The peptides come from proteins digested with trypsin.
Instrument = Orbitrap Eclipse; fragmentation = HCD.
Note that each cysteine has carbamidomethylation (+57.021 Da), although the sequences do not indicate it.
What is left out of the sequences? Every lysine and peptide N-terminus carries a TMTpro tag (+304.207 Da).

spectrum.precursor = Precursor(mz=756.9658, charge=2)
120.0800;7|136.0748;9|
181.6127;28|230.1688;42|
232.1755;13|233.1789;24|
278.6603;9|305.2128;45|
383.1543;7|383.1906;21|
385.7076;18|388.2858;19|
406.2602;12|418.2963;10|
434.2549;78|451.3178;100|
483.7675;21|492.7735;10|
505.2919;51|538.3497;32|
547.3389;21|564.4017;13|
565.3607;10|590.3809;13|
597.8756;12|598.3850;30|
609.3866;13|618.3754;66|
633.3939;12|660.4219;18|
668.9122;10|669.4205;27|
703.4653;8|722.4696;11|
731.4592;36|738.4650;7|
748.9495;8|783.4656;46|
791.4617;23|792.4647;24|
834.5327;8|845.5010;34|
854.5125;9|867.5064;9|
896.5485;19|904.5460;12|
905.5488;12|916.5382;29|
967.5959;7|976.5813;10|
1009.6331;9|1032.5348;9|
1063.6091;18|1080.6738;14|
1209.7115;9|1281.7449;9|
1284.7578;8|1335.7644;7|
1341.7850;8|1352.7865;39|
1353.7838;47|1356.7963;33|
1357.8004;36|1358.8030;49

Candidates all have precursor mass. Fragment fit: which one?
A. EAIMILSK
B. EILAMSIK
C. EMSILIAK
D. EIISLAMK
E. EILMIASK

E, sequence EILMIASK.

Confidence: confident, 99%
Fragment ions: 305.2128: cleaved tag, 406.2602: a1, 434.2549: b1, 451.3178: y1, 538.3497: y2, 547.3389: b2, 609.3866: y3, 660.4219: b3, 722.4696: y4, 791.4617: b4, 904.5460: b5, 905.5488: b5 isotope